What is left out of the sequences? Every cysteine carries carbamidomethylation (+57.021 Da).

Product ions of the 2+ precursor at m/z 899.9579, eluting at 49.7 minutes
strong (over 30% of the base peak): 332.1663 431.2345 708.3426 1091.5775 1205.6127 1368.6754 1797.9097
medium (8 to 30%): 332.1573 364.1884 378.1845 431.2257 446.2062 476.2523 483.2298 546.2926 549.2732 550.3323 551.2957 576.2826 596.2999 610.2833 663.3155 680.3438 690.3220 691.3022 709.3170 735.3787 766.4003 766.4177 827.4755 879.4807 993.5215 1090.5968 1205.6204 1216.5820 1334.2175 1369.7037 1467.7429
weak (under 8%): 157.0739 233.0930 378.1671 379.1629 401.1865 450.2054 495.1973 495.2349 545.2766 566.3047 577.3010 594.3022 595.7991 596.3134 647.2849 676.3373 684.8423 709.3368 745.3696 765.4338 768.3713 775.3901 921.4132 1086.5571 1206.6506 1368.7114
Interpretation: TMVVYNPDITN(+0.98)YIVR [probable, 95%]
Precursor neutral mass: 1797.901 Da
Assigned peaks:
b2	233.0930
b3	332.1663
b4	431.2345
VVYN internal	476.2523
y9^2	546.2926
y4	550.3323
a5	566.3047
b5-H2O	576.2826
b5	594.3022
y11-NH3^2	676.3373
a6	680.3438
y11^2	684.8423
b6-H2O	690.3220
b6-NH3	691.3022
b6	708.3426
y6	766.4177
y13-NH3^2	775.3901
y7	879.4807
y9	1091.5775
y10	1205.6127
y11	1368.6754
y12	1467.7429

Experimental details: Organism(s): Chryseobacterium nematophagum. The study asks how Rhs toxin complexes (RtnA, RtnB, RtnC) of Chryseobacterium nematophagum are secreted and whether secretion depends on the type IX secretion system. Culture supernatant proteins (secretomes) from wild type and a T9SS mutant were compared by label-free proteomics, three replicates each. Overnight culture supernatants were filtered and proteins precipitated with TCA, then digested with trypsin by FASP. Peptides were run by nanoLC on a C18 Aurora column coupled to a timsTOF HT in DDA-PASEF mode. Recorded for this sample: material: culture supernatant (secreted proteins); genotype: wild type; time: overnight culture; extract: TCA precipitation. The proteins were cleaved with trypsin. The instrument was timsTOF HT.